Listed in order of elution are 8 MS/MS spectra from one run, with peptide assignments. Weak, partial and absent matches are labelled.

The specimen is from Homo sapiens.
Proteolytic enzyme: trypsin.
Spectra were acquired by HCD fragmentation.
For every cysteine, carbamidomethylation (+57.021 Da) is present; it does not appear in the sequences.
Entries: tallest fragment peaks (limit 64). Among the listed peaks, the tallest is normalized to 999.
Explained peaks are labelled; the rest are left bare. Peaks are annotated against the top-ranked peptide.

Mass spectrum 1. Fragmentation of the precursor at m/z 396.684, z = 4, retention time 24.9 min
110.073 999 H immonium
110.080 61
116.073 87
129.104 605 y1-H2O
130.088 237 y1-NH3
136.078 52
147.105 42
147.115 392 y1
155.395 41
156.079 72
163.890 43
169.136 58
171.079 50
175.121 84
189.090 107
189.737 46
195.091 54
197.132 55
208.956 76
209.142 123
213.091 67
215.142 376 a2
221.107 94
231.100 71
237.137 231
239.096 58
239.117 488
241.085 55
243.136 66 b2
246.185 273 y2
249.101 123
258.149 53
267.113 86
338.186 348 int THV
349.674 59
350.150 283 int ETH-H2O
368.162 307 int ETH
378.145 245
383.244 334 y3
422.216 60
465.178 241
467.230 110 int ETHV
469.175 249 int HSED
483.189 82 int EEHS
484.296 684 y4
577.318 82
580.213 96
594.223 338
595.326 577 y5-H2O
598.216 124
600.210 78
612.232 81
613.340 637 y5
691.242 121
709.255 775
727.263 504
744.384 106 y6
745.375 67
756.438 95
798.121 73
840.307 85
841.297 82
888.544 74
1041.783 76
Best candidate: IEEHSEDMETHVK
Reliability: 0.99
Observed mass: 1582.707 Da
Order not shown by the fragments: I1-E2, E3-D7

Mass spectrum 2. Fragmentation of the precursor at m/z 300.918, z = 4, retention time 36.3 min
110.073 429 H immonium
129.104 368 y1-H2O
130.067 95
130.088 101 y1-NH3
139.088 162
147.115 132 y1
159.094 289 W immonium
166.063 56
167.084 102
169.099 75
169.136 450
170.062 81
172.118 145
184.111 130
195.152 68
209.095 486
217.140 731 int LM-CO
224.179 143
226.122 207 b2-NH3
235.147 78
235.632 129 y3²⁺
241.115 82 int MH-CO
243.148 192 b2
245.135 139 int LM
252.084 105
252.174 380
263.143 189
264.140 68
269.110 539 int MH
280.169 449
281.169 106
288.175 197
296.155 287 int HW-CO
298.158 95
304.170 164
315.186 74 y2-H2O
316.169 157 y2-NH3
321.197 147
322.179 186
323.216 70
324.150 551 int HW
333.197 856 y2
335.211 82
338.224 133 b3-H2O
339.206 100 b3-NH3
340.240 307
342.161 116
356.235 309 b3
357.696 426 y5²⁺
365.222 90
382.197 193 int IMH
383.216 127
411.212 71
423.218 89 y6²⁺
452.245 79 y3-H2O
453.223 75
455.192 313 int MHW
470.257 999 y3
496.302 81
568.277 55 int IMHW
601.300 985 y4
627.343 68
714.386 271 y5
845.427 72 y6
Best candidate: NKLMIMHWK
Reliability: 0.99
Observed mass: 1199.643 Da
Order not shown by the fragments: N1-K2

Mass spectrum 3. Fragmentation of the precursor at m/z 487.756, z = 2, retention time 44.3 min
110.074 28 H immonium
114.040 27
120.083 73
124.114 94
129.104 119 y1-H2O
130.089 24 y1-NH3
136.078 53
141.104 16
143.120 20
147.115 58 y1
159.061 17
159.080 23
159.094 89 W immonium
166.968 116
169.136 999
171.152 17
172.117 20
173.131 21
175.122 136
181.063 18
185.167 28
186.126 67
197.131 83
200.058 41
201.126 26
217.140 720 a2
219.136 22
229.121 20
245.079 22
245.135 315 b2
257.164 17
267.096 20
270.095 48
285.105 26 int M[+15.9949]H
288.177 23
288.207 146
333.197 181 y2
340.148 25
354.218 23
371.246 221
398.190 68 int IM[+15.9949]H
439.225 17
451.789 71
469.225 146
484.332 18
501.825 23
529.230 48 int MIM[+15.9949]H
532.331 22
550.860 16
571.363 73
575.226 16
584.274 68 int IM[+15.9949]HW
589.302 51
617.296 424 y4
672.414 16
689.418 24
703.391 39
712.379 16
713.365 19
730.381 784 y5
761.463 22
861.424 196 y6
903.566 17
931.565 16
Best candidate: LMIM[+15.9949]HWK
Reliability: 0.99
Observed mass: 973.497 Da
Order not shown by the fragments: M4-H5

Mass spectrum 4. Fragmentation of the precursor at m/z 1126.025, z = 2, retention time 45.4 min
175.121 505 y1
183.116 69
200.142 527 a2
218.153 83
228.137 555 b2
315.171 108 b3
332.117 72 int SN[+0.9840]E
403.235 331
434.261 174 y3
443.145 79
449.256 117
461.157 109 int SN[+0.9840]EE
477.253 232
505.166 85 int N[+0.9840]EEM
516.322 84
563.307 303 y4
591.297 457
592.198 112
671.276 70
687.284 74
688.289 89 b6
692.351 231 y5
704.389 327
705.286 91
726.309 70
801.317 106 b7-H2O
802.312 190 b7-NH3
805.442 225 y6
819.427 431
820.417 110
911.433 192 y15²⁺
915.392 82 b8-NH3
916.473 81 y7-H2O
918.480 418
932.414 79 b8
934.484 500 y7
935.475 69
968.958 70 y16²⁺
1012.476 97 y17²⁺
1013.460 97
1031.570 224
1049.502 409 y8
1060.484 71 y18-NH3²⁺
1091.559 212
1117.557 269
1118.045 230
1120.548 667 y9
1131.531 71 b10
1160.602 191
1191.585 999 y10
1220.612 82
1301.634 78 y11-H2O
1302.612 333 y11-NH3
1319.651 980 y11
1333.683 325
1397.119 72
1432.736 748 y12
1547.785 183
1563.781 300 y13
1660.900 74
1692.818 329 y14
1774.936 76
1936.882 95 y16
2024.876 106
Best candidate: NLSN[+0.9840]EEMIQAADELEEMKR
Reliability: 0.99
Observed mass: 2250.035 Da
Order not shown by the fragments: N1-L2, M17-K18

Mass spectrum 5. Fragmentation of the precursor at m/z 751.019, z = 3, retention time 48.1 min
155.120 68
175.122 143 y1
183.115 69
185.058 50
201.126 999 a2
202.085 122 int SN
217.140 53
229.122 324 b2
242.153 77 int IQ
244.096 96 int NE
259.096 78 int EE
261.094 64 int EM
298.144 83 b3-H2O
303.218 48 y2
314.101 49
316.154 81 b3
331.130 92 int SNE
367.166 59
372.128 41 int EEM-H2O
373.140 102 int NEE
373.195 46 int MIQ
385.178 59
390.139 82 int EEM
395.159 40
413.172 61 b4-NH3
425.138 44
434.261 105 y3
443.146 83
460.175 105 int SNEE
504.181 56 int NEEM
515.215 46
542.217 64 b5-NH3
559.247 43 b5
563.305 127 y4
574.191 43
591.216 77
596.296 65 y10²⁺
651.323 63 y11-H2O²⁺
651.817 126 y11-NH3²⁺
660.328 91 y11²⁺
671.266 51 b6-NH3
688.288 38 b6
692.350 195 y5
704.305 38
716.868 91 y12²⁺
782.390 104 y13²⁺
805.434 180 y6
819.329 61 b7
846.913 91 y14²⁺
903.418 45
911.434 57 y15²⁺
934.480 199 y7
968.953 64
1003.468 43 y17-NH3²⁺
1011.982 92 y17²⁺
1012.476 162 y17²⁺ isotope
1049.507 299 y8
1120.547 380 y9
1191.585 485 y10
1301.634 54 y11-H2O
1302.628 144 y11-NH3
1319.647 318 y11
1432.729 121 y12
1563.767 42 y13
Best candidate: N[+0.9840]LSNEEMIQAADELEEMKR
Reliability: 0.98
Observed mass: 2250.035 Da
Order not shown by the fragments: N1-L2

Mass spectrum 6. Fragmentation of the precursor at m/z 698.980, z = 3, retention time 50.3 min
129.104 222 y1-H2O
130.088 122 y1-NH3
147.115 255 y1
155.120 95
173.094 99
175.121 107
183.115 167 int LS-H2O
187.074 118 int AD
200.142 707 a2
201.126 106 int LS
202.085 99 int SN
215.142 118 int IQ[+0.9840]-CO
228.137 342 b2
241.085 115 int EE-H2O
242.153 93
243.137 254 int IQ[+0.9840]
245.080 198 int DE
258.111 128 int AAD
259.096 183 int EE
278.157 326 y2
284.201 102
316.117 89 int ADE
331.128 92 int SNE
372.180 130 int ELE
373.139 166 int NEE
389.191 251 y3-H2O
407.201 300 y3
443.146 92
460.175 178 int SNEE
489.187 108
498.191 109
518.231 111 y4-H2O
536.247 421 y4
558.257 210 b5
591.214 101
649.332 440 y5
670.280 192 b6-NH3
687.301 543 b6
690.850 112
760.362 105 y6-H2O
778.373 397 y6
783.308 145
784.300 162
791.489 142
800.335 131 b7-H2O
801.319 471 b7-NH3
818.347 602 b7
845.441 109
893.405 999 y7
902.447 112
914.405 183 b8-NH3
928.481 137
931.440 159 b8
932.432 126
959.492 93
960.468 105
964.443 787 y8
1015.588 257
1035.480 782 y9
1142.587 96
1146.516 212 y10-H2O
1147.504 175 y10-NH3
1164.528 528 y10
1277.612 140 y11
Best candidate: NLSNEEMIQ[+0.9840]AADELEEMK
Reliability: 0.90
Observed mass: 2093.918 Da
Order not shown by the fragments: N1-L2, S3-E5

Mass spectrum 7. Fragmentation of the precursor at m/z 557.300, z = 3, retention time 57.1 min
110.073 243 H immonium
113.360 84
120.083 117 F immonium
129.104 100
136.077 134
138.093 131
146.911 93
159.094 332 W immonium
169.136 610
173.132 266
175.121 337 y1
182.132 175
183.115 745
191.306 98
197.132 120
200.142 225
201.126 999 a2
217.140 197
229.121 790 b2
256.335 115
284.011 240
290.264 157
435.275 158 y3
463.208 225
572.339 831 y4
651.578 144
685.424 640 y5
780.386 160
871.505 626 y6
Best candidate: Q[+0.9840]VDLENVWLHFIR
Reliability: 0.55
Alternatives: QVDLEN[+0.9840]VWLHFIR - 0.40
Observed mass: 1668.878 Da

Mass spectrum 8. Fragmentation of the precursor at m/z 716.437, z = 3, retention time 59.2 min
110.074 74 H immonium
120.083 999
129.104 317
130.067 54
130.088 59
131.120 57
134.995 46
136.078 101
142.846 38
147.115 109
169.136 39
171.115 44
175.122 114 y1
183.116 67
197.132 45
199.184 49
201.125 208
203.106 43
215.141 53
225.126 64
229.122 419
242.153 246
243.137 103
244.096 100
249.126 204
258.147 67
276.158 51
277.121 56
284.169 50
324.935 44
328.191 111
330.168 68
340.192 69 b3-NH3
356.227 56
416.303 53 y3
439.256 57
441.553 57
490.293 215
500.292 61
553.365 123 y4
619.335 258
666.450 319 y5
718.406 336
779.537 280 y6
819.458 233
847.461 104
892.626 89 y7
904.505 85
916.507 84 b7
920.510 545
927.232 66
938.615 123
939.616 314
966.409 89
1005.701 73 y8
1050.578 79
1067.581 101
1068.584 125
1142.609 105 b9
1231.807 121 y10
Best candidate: KLDLWM[+15.9949]LPEILIIHLKR
Reliability: 0.99
Observed mass: 2146.289 Da
Order not shown by the fragments: K1-L7, P8-E9, L15-K16